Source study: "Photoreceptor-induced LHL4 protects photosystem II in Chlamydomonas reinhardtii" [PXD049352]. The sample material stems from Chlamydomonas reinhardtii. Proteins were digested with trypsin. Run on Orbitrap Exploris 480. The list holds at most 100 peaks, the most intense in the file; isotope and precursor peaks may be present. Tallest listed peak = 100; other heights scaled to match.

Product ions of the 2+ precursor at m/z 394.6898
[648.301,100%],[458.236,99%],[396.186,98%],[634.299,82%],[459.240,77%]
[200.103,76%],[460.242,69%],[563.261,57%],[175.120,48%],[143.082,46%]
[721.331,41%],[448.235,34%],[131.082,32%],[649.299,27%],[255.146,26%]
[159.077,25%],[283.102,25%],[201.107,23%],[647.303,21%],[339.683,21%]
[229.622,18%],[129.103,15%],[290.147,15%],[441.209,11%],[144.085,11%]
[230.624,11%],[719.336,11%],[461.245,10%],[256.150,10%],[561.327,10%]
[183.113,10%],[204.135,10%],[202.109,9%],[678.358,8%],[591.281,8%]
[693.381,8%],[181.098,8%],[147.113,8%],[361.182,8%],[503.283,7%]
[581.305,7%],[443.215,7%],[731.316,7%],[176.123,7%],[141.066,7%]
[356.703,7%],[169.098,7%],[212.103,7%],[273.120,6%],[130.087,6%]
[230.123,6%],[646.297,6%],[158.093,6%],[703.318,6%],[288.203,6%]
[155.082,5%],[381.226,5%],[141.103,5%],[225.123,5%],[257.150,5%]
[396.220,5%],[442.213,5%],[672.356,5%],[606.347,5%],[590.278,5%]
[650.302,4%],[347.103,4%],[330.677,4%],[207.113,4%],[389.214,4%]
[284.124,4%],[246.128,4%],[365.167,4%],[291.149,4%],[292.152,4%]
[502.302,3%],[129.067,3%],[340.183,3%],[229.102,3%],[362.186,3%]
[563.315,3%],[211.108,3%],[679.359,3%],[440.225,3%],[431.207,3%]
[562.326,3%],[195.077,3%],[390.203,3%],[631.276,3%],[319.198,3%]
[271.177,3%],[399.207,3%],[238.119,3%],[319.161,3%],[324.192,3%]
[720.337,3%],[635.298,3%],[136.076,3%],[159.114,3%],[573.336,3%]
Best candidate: AAGMPADR
Confidence: 0.99
Modifications: none
Molecular formula: C31H53N11O11S
Cleavages seen: 6 of 7
Protein match: Lhc-like protein Lhl4 (Lhl4, Q5W9T0)
Measured neutral mass: 787.365 Da
Ion assignments: b2 at 143.082; b2 isotope at 144.085; y1-NH3 at 158.093; y1 at 175.120; y1 isotope at 176.123; b3 at 200.103; b3 isotope at 201.107; y4++ at 229.622; y4++ isotope at 230.123; y2-NH3 at 273.120; internal-PAD at 284.124; y2 at 290.147; y2 isotope at 291.149; y3 at 361.182; y3 isotope at 362.186; y4-H2O at 440.225; y4-NH3 at 441.209; y4-NH3 isotope at 442.213; y4 at 458.236; y6 at 646.297